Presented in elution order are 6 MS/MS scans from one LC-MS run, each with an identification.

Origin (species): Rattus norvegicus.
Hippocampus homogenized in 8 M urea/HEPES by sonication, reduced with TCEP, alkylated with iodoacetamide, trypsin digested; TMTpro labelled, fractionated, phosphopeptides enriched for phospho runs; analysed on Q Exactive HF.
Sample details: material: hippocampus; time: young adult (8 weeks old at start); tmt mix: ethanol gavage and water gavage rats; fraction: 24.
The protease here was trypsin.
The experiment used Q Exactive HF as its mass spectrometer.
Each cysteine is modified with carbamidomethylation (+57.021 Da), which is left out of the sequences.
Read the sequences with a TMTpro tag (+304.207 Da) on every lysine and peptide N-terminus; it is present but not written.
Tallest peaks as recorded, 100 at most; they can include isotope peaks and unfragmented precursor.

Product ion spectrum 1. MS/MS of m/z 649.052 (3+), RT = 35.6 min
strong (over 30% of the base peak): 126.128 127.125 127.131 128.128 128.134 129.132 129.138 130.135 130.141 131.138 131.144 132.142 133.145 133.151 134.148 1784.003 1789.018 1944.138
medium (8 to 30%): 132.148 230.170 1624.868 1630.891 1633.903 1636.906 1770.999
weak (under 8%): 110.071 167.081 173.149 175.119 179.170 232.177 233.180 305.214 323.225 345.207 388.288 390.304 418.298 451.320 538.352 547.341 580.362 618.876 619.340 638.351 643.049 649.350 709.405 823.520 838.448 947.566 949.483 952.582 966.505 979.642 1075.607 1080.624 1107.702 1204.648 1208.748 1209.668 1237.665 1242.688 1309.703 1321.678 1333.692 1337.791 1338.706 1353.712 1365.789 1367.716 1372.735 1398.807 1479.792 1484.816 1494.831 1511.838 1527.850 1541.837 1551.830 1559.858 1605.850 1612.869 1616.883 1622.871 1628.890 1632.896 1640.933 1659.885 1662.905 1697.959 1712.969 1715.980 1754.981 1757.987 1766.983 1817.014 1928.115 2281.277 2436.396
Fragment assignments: 451.320: y1, 580.362: y2, 709.405: y3, 838.448: y4, 966.505: y5, 1398.807: y6, 1527.850: y7, 418.298: b1, 547.341: b2, 979.642: b3, 1107.702: b4, 618.876: b5++, 1365.789: b6, 1494.831: b7, 949.483: y5-NH3, 390.304: a1, 1337.791: a6, 643.049: prec-H2O+++, 305.214: intact tag, 126.128: reporter ion, 127.125: reporter ion, 127.131: reporter ion, 128.128: reporter ion, 128.134: reporter ion, 129.132: reporter ion, 129.138: reporter ion, 130.135: reporter ion, 130.141: reporter ion, 131.138: reporter ion, 131.144: reporter ion, 132.142: reporter ion, 132.148: reporter ion, 133.145: reporter ion, 133.151: reporter ion, 134.148: reporter ion
Proposed peptide: IEKQEEEK
Confidence in the match: 90%
Monoisotopic mass: 1944.1349 Da
Source protein: MAP7 domain-containing protein 2 (Map7d2, D4A4L4)
Protein positions: 480-487

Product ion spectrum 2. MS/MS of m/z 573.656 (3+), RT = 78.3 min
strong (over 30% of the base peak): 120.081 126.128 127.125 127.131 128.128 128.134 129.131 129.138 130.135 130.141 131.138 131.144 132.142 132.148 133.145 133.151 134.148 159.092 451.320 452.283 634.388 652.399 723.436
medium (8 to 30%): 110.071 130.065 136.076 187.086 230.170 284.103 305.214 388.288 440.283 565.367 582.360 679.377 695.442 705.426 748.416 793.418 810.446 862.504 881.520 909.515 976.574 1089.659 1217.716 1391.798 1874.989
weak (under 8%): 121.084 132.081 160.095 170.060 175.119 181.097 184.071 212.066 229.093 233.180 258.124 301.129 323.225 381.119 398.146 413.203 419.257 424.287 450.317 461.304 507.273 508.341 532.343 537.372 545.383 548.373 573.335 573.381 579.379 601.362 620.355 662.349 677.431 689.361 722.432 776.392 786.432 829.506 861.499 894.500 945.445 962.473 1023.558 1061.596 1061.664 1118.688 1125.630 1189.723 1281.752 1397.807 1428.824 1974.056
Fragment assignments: 451.320: y1, 582.360: y2, 810.446: y4, 452.283: b1, 565.367: b2, 652.399: b3, 723.436: b4, 909.515: b5, 1023.558: b6, 679.377: y3-NH3, 793.418: y4-NH3, 634.388: b3-H2O, 705.426: b4-H2O, 424.287: a1, 537.372: a2, 695.442: a4, 881.520: a5, 229.093: internal-NN, 258.124: internal-AW, 301.129: internal-WN, 120.081: imm. F, 159.092: imm. W, 305.214: intact tag, 126.128: reporter ion, 127.125: reporter ion, 127.131: reporter ion, 128.128: reporter ion, 128.134: reporter ion, 129.131: reporter ion, 129.138: reporter ion, 130.135: reporter ion, 130.141: reporter ion, 131.138: reporter ion, 131.144: reporter ion, 132.142: reporter ion, 132.148: reporter ion, 133.145: reporter ion, 133.151: reporter ion, 134.148: reporter ion, 121.084: imm. F isotope, 160.095: imm. W isotope
Proposed peptide: FISAWNNMK
Confidence in the match: 99%
Monoisotopic mass: 1717.9471 Da
Source protein: Cysteine protease (Atg4c, F1M3M0)
Protein positions: 16-24

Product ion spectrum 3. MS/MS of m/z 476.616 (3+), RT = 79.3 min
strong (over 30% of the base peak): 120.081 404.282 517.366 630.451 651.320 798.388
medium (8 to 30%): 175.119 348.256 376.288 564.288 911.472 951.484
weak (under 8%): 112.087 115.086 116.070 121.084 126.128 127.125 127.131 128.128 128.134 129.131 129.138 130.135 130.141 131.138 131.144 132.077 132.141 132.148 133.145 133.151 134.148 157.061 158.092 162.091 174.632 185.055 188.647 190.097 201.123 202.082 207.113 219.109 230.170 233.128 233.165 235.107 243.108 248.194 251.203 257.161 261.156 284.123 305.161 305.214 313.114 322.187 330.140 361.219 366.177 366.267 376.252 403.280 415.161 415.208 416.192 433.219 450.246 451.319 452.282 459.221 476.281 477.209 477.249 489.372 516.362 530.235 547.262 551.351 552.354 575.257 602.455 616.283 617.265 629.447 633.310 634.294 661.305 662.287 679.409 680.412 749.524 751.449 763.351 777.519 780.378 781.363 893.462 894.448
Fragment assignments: 175.119: y1, 322.187: y2, 450.246: y3, 564.288: y4, 651.320: y5, 798.388: y6, 911.472: y7, 404.282: b1, 517.366: b2, 630.451: b3, 777.519: b4, 158.092: y1-NH3, 305.161: y2-NH3, 433.219: y3-NH3, 547.262: y4-NH3, 633.310: y5-H2O, 634.294: y5-NH3, 780.378: y6-H2O, 781.363: y6-NH3, 893.462: y7-H2O, 894.448: y7-NH3, 376.288: a1, 489.372: a2, 602.455: a3, 749.524: a4, 202.082: internal-SN, 207.113: internal-FS-CO, 235.107: internal-FS, 243.108: internal-NQ, 330.140: internal-SNQ, 477.209: internal-FSNQ, 112.087: imm. R-NH3, 120.081: imm. F, 305.214: intact tag, 126.128: reporter ion, 127.125: reporter ion, 127.131: reporter ion, 128.128: reporter ion, 128.134: reporter ion, 129.131: reporter ion, 129.138: reporter ion, 130.135: reporter ion, 130.141: reporter ion, 131.138: reporter ion, 131.144: reporter ion, 132.141: reporter ion, 132.148: reporter ion, 133.145: reporter ion, 133.151: reporter ion, 134.148: reporter ion, 121.084: imm. F isotope
Proposed peptide: VILFSNQFR
Confidence in the match: 99%
Monoisotopic mass: 1426.8257 Da

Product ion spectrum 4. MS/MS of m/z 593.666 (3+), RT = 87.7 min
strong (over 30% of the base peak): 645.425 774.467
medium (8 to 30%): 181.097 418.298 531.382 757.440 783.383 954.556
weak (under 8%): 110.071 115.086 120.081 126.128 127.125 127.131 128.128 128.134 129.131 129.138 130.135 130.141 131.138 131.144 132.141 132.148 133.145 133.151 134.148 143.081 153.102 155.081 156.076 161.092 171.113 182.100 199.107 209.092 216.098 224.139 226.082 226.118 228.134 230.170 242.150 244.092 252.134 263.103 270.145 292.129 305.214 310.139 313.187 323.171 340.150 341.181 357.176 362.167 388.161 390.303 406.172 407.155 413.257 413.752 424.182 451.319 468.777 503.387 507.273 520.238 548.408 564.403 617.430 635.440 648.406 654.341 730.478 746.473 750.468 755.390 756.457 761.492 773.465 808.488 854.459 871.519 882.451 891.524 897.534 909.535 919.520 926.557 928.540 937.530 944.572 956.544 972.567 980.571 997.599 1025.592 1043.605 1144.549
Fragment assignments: 451.319: y1, 564.403: y2, 635.440: y3, 750.468: y4, 897.534: y5, 507.273: b2, 654.341: b3, 783.383: b4, 882.451: b5, 1144.549: b7, 617.430: y3-H2O, 755.390: a4, 854.459: a5, 120.081: imm. F, 305.214: intact tag, 126.128: reporter ion, 127.125: reporter ion, 127.131: reporter ion, 128.128: reporter ion, 128.134: reporter ion, 129.131: reporter ion, 129.138: reporter ion, 130.135: reporter ion, 130.141: reporter ion, 131.138: reporter ion, 131.144: reporter ion, 132.141: reporter ion, 132.148: reporter ion, 133.145: reporter ion, 133.151: reporter ion, 134.148: reporter ion
Proposed peptide: SDFEVFDALK
Confidence in the match: 90%
Monoisotopic mass: 1777.9747 Da
Source protein: 5'-AMP-activated protein kinase subunit beta-2 (Prkab2, Q9QZH4)
Protein positions: 157-166

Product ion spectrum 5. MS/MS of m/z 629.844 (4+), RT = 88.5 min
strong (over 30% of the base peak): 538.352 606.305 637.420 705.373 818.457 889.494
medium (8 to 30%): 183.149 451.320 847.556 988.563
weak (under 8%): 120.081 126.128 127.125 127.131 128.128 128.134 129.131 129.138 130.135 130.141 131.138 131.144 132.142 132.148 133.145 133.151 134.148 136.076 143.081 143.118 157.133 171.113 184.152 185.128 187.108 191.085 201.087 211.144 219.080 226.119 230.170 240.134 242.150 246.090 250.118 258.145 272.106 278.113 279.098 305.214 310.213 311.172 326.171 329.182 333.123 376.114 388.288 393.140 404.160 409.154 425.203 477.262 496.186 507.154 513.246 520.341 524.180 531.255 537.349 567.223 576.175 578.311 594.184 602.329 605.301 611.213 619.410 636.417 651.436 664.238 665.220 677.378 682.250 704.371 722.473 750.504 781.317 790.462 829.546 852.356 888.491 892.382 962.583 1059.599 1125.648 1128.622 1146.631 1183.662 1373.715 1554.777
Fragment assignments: 451.320: y1, 538.352: y2, 637.420: y3, 750.504: y4, 847.556: y5, 962.583: y6, 1125.648: y7, 477.262: b2, 606.305: b3, 705.373: b4, 818.457: b5, 889.494: b6, 988.563: b7, 1059.599: b8, 1146.631: b9, 1554.777: b12, 520.341: y2-H2O, 619.410: y3-H2O, 829.546: y5-H2O, 1128.622: b9-H2O, 1373.715: b11-H2O, 578.311: a3, 677.378: a4, 790.462: a5, 143.118: internal-AV-CO, 157.133: internal-IA-CO, 171.113: internal-AV, 183.149: internal-PI-CO, 185.128: internal-IA, 187.108: internal-VS, 191.085: internal-SM-CO, 211.144: internal-PI, 219.080: internal-SM, 240.134: internal-VAS-H2O, 242.150: internal-AVA, 246.090: internal-MN, 250.118: internal-NY-CO, 258.145: internal-VAS, 278.113: internal-NY, 279.098: internal-YD, 310.213: internal-PIV, 326.171: internal-DPI, 329.182: internal-AVAS, 333.123: internal-SMN, 393.140: internal-NYD, 404.160: internal-ASMN, 409.154: internal-MNY, 496.186: internal-SMNY, 524.180: internal-MNYD, 136.076: imm. Y, 305.214: intact tag, 126.128: reporter ion, 127.125: reporter ion, 127.131: reporter ion, 128.128: reporter ion, 128.134: reporter ion, 129.131: reporter ion, 129.138: reporter ion, 130.135: reporter ion, 130.141: reporter ion, 131.138: reporter ion, 131.144: reporter ion, 132.142: reporter ion, 132.148: reporter ion, 133.145: reporter ion, 133.151: reporter ion, 134.148: reporter ion, 184.152: internal-PI-CO isotope
Proposed peptide: GDEVIAVASMNYDPIVSK
Confidence in the match: 99%
Monoisotopic mass: 2515.3489 Da
Source protein: Apoptosis-inducing factor 3 (Aifm3, D3ZF03)
Protein positions: 551-568

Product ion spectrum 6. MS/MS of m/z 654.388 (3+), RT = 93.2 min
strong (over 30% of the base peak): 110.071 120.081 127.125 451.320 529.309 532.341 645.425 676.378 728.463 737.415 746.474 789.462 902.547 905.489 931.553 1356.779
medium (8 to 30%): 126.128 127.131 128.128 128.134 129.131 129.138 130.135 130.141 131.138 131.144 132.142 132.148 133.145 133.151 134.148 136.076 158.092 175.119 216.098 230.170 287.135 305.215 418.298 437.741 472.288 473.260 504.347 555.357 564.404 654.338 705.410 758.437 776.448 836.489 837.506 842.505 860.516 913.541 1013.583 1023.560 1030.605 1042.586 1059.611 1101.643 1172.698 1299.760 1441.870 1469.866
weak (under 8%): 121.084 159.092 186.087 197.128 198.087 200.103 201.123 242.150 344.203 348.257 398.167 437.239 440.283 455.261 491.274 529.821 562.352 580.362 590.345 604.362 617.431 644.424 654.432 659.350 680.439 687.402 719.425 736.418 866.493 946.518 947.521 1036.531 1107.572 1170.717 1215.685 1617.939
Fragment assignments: 175.119: y1, 472.288: y4, 529.309: y5, 676.378: y6, 789.462: y7, 902.547: y8, 1030.605: y9, 1101.643: y10, 1215.685: y11, 532.341: b3, 645.425: b4, 746.474: b5, 860.516: b6, 931.553: b7, 1059.611: b8, 1172.698: b9, 158.092: y1-NH3, 455.261: y4-NH3, 659.350: y6-NH3, 1013.583: y9-NH3, 728.463: b5-H2O, 842.505: b6-H2O, 913.541: b7-H2O, 1042.586: b8-NH3, 504.347: a3, 617.431: a4, 186.087: internal-NA, 198.087: internal-TN-H2O, 200.103: internal-AQ, 201.123: internal-TV, 216.098: internal-TN, 242.150: internal-QL, 287.135: internal-TNA, 120.081: imm. F, 305.215: intact tag, 126.128: reporter ion, 127.125: reporter ion, 127.131: reporter ion, 128.128: reporter ion, 128.134: reporter ion, 129.131: reporter ion, 129.138: reporter ion, 130.135: reporter ion, 130.141: reporter ion, 131.138: reporter ion, 131.144: reporter ion, 132.142: reporter ion, 132.148: reporter ion, 133.145: reporter ion, 133.151: reporter ion, 134.148: reporter ion, 121.084: imm. F isotope
Proposed peptide: GGLLTNAQLLFGPTVR
Confidence in the match: 99%
Monoisotopic mass: 1960.1430 Da
Source protein: Mitochondrial ribosomal protein S2 (Mrps2, A0ABK0L579)
Protein positions: 274-289